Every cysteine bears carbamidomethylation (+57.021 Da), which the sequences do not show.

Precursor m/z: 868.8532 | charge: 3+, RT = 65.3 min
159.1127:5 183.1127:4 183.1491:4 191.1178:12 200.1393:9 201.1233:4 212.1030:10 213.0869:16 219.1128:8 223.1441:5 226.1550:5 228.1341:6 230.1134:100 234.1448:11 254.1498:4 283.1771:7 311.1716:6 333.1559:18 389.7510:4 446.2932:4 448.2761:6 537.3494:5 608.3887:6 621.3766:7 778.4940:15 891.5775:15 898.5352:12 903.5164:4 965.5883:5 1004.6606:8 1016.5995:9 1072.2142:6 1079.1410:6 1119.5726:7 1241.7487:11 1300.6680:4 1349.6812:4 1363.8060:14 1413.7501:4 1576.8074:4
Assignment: RAVPLALGLISASNPKLNIIDTLSK - 90%
Mods: none | Error: +0.1 ppm | Share of listed intensity explained: 32% | Bonds covered: 10 of 24 | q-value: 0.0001 | Protein match: 26S proteasome non-ATPase regulatory subunit 2 (Rpn1, Q9VW54) | Protein's organism: Drosophila melanogaster | Neutral mass: 2603.538 Da | Residues the ladder does not order: R1-L5, L7-G8, S11-N14, P15-K16, N18-D21, T22-L23, S24-K25
Fragment matches:
159.1127 5 none
183.1127 4 none
183.1491 4 none
191.1178 12 none
200.1393 9 none
201.1233 4 none
212.1030 10 none
213.0869 16 none
219.1128 8 none
223.1441 5 none
226.1550 5 none
228.1341 6 none
230.1134 100 none
234.1448 11 y2
254.1498 4 none
283.1771 7 none
311.1716 6 none
333.1559 18 none
389.7510 4 b8^2+
446.2932 4 b9^2+
448.2761 6 y4
537.3494 5 b5
608.3887 6 b6
621.3766 7 y11^2+
778.4940 15 b8
891.5775 15 b9
898.5352 12 none
903.5164 4 y8
965.5883 5 none
1004.6606 8 b10
1016.5995 9 y9
1072.2142 6 none
1079.1410 6 b21^2+
1119.5726 7 none
1241.7487 11 y11
1300.6680 4 none
1349.6812 4 none
1363.8060 14 b14
1413.7501 4 none
1576.8074 4 none

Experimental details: The material is from Drosophila melanogaster. Recorded for this sample: material: ovary; genotype: transgenic Zucchini-TurboID; treatment: bait: Zucchini-TurboID; extract: streptavidin-enriched biotinylated peptides. enzyme=trypsin. Instrument = Orbitrap Eclipse; fragmentation = HCD.